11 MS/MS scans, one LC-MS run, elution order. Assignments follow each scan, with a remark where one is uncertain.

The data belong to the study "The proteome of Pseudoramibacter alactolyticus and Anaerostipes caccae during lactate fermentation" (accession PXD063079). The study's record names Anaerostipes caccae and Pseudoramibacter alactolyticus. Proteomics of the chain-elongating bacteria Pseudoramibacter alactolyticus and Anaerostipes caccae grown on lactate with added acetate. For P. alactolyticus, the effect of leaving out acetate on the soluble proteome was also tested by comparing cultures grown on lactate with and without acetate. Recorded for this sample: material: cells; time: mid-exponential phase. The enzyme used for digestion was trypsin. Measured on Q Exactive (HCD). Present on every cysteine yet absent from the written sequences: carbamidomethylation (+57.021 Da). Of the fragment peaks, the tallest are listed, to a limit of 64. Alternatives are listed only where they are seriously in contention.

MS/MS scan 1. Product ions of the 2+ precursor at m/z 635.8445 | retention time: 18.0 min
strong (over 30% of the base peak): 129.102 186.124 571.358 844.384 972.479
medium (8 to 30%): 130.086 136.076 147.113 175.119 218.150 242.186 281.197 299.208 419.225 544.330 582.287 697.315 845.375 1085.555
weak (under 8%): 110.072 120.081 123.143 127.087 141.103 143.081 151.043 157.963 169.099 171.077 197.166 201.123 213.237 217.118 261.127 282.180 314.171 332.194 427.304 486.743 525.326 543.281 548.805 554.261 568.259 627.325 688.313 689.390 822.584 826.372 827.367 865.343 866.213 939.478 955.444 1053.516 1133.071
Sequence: GKIKFDYSNAK, 0.99
PTMs: none; Elemental formula: C58H91N15O17; Share of listed intensity explained: 72%; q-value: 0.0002
Assignments:
120.081: Imm-F
129.102: y1-H2O
130.086: y1-NH3
136.076: Imm-Y
147.113: y1
169.099: b2-NH3
186.124: b2
201.123: y2-NH3
218.150: y2
242.186: int KI
281.197: b3-H2O
282.180: b3-NH3
299.208: b3
332.194: y3
419.225: y4
427.304: b4
486.743: y8++
543.281: y9++
554.261: int KFDY
582.287: y5
627.325: parent-NH3++
689.390: b6
697.315: y6
826.372: y7-H2O
827.367: y7-NH3
844.384: y7
955.444: y8-NH3
972.479: y8
1085.555: y9

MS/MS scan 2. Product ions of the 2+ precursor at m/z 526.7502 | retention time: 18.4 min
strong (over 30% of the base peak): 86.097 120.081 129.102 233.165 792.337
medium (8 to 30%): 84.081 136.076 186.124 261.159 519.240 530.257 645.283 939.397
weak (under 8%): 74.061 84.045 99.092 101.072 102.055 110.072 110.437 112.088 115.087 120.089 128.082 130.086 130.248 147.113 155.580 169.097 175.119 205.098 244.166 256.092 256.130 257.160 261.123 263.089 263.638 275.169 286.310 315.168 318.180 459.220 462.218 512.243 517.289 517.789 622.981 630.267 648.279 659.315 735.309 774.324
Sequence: LFGSEGKADE, 0.99
PTMs: none; Elemental formula: C45H69N11O18; Share of listed intensity explained: 70%; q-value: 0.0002
Assignments:
84.045: Imm-E-H2O
84.081: Imm-K-NH3
86.097: Imm-L/I
102.055: Imm-E
120.081: Imm-F
186.124: int GK
205.098: int FG
233.165: a2
257.160: int GKA
261.159: b2
263.089: y2
315.168: int EGK
318.180: b3
462.218: y4
519.240: y5
630.267: y6-H2O
648.279: y6
735.309: y7
774.324: y8-H2O
792.337: y8
939.397: y9

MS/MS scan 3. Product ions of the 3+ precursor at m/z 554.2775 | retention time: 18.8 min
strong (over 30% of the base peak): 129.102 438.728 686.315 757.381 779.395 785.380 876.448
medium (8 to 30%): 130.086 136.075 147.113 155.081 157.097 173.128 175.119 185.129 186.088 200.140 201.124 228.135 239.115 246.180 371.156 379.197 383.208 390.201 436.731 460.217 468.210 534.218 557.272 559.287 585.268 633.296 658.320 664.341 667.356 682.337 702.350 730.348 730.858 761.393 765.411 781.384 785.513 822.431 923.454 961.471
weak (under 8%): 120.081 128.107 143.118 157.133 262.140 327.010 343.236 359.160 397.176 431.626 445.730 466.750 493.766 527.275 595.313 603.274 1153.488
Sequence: VTSRDPEPPSADYVK, 0.99
PTMs: none; Elemental formula: C72H113N19O26; Share of listed intensity explained: 61%; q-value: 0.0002
Assignments:
129.102: y1-H2O
130.086: y1-NH3
136.075: Imm-Y
147.113: y1
173.128: a2
201.124: b2
246.180: y2
371.156: int PSAD
390.201: y7++
438.728: y8++
460.217: int TSRD
468.210: int PPSAD
534.218: int PSADY
559.287: b5
595.313: y5
682.337: y6
730.858: y13++
757.381: a7
761.393: y7-H2O
779.395: y7
781.384: y14++
785.380: b7
876.448: y8
961.471: b9-H2O

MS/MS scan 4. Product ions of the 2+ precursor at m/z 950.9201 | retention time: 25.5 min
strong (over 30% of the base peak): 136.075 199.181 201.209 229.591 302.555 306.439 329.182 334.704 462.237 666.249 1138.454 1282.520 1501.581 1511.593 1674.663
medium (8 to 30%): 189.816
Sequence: ILYNDGSEETIECDSR, 0.90
PTMs: only the fixed ones; Elemental formula: C77H121N21O33S; Share of listed intensity explained: 57%; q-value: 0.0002
Assignments:
136.075: Imm-Y
199.181: a2
666.249: y5
1138.454: y9
1282.520: y11
1511.593: y13
1674.663: y14

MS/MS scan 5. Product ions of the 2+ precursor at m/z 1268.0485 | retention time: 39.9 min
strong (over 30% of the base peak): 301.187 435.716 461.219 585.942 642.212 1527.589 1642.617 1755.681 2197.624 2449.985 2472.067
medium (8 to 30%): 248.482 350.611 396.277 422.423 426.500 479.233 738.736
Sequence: FVMTTTVLDCTGCGSCANVCPGK, 0.90
PTMs: only the fixed ones; Elemental formula: C102H167N29O36S5; Share of listed intensity explained: 54%; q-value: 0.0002
Assignments:
301.187: y3
461.219: y4
479.233: b4
1527.589: y14
1642.617: y15
1755.681: y16

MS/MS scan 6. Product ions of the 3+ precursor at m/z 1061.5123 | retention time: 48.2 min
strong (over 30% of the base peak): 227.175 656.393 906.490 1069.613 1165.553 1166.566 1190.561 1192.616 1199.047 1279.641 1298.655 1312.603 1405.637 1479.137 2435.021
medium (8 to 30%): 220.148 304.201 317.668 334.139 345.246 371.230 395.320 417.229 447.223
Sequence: ILFGENINEEYSHDELSGTQSYPDVVVK, 0.90
PTMs: none; Elemental formula: C141H212N34O50; Share of listed intensity explained: 43%; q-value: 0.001
Assignments:
227.175: b2
334.139: int FGE
345.246: y3
447.223: int LFGE
656.393: y6
906.490: y8
1192.616: y11
1279.641: y12
1312.603: b23++

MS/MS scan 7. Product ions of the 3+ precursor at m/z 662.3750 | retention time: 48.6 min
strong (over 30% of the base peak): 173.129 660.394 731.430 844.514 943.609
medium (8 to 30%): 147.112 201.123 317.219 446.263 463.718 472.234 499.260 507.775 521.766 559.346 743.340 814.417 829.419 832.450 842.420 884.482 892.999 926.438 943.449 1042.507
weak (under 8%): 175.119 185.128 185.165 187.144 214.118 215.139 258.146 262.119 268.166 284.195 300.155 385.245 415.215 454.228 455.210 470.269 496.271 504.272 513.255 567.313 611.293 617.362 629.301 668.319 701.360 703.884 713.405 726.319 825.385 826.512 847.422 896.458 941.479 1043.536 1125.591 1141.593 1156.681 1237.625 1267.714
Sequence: SLGSNNKQNVVLATIEGLK, 0.99
PTMs: none; Elemental formula: C85H149N25O29; Share of listed intensity explained: 69%; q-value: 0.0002
Assignments:
147.112: y1
173.129: a2
185.128: int LA
187.144: int TI-CO
201.123: b2
214.118: int NV
215.139: int TI
258.146: b3
284.195: int VLA
300.155: int IEG
317.219: y3
385.245: int VLAT
415.215: b8++
446.263: y4
463.718: b9-NH3++
470.269: int KQNV
472.234: b9++
513.255: b10-NH3++
521.766: b10++
559.346: y5
660.394: y6
701.360: b7
731.430: y7
826.512: y8-H2O
829.419: b8
844.514: y8
884.482: y17-NH3++
892.999: y17++
926.438: b9-NH3
943.449: b9
1141.593: b11
1156.681: y11
1267.714: y12-NH3

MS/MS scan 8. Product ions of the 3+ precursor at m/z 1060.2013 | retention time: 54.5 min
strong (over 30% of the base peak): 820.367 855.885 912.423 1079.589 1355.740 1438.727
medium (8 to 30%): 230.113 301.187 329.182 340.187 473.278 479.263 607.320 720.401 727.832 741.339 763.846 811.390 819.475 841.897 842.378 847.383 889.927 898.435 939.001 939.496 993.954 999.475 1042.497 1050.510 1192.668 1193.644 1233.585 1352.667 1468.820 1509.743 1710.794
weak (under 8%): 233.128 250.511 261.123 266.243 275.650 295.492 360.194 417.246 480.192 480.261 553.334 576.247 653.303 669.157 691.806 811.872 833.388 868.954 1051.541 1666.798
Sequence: TGAVFDTGHITHGCANAIYLPYVIQFNAK, 0.90
PTMs: only the fixed ones; Elemental formula: C145H216N38O41S; Share of listed intensity explained: 62%; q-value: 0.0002
Assignments:
230.113: b3
233.128: int PY-CO
261.123: int PY
301.187: a4
329.182: b4
360.194: int PYV
473.278: int LPYV
479.263: y4
607.320: y5
720.401: y6
727.832: b14++
819.475: y7
820.367: b16++
847.383: b17-NH3++
855.885: b17++
912.423: b18++
993.954: b19++
999.475: b10
1050.510: b20++
1079.589: y9
1192.668: y10
1355.740: y11
1468.820: y12
1710.794: b17

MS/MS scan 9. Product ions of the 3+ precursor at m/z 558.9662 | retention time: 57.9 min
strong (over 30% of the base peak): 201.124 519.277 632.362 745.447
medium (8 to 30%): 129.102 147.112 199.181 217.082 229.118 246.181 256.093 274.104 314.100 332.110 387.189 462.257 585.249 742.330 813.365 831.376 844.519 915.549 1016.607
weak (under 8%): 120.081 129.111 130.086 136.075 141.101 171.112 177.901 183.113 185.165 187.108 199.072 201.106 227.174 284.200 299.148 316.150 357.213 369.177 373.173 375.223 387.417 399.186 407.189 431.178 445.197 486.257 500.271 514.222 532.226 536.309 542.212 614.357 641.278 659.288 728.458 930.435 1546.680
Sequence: DLDTDVTAVLIGSEVK, 0.99
PTMs: none; Elemental formula: C72H123N17O28; Share of listed intensity explained: 86%; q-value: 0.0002
Assignments:
129.102: y1-H2O
130.086: y1-NH3
147.112: y1
171.112: int AV
199.072: int DT-H2O
199.181: int LI-CO
201.124: a2
217.082: int DT
227.174: int LI
229.118: b2
246.181: y2
256.093: int GSE-H2O
274.104: int GSE
284.200: int AVL
314.100: int DTD-H2O
316.150: a3
332.110: int DTD
357.213: y3-H2O
373.173: int GSEV
375.223: y3
387.189: int DVTA
431.178: int DTDV
445.197: b4
462.257: y4
519.277: y5
542.212: b5-H2O
614.357: y6-H2O
632.362: y6
641.278: b6-H2O
659.288: b6
742.330: b7-H2O
745.447: y7
813.365: b8-H2O
831.376: b8
844.519: y8
915.549: y9
930.435: b9
1016.607: y10

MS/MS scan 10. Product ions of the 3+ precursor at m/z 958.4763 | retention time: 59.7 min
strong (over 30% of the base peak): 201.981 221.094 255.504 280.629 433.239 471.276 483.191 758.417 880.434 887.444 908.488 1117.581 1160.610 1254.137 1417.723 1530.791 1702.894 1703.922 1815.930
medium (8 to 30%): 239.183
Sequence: YGFDASTCGVITAIDEQSKDIALGVDK, 0.90
PTMs: only the fixed ones; Elemental formula: C124H197N31O45S; Share of listed intensity explained: 46%; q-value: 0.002
Assignments:
221.094: b2
471.276: y9-NH3++
483.191: b4
908.488: y17++
1160.610: y22++
1417.723: y13
1530.791: y14
1702.894: y16

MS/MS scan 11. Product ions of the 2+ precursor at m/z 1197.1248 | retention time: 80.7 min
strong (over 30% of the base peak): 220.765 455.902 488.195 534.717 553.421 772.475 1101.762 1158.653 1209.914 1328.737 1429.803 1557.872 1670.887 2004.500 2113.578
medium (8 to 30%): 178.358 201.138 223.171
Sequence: DYPAEFIQTGISAIDGLNTLVR, 0.60 / other, 0.40
Assignments:
772.475: y7
1158.653: y11
1328.737: y13
1429.803: y14
1557.872: y15